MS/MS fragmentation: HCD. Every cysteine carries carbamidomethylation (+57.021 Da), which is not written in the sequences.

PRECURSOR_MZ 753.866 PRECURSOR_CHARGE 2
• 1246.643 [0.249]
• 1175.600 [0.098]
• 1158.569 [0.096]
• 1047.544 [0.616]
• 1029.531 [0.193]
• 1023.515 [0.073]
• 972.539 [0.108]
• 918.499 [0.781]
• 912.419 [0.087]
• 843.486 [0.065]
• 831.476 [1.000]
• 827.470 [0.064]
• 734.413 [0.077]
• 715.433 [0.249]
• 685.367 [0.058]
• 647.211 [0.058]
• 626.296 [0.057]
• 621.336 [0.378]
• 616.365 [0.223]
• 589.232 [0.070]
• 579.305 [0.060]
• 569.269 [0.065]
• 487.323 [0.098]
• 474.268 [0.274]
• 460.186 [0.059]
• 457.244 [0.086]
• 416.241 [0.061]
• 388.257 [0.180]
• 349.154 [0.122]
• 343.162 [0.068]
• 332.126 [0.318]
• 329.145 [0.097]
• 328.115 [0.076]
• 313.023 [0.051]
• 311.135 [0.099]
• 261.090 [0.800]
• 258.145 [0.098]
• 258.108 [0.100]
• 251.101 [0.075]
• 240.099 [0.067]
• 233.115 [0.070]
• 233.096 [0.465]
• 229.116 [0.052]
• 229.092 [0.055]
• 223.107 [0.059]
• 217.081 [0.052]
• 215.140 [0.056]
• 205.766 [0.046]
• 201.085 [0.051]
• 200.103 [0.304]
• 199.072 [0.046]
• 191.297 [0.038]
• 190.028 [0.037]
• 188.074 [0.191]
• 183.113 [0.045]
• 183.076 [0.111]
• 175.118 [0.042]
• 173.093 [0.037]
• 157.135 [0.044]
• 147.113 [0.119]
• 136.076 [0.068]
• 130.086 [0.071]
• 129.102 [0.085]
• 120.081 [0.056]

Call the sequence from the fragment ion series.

With m/z 753.866 and charge 2+, the precursor has a neutral mass of 1505.717 Da.

y ions: C-terminus first, starting mass water plus a proton (19.018):
y1 147.113: +128.095 = K
y ion 474.268: +327.155 = unidentified residues
y ion 621.336: +147.068 = F
y ion 734.413: +113.077 = L/I
y ion 831.476: +97.063 = P
y ion 918.499: +87.023 = S
y ion 1047.544: +129.045 = E
y ion 1175.600: +128.056 = Q
y ion 1246.643: +71.043 = A
Subtract the last y ion from the whole peptide (MH+): 260.08 = a mass that would fit E + M

b fragments, read from the N-terminus, starting with one proton (1.007):
b2 261.090: +260.083 = a mass that would fit E + M
b3 332.126: +71.036 = A
b4 460.186: +128.060 = Q
b5 589.232: +129.046 = E

So far the sequence reads [gap 260.083]AQESPLF[gap 327.155]K, with masses in place of the unread parts. Mass does not tell L from I, so L stands for either.

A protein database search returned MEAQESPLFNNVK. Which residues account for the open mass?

ME accounts for the 260.083 gap (calc. 260.083).
NNV accounts for the 327.155 gap (calc. 327.154).
Peptide mass: 1505.718 Da (calculated).

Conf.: 99%
Peak identities:
147.11	y1+
474.27	y4+
621.34	y5+
734.41	y6+
831.48	y7+
416.24	y7++
918.50	y8+
1047.54	y9+
1175.60	y10+
1246.64	y11+
261.09	b2+
332.13	b3+
460.19	b4+
589.23	b5+
129.10	y1-H2O+
130.09	y1-NH3+
457.24	y4-NH3+
1029.53	y9-H2O+
1158.57	y10-NH3+
579.31	y10-H2O++
233.10	a2+
173.09	EA-CO internal
183.08	EA-H2O internal
199.07	ES-H2O internal
200.10	AQ internal
201.09	EA internal
217.08	ES internal
229.09	NN internal
240.10	QE-H2O internal
258.11	QE internal
311.14	EAQ-H2O internal
329.15	EAQ internal
685.37	PLFNNV internal
120.08	immonium F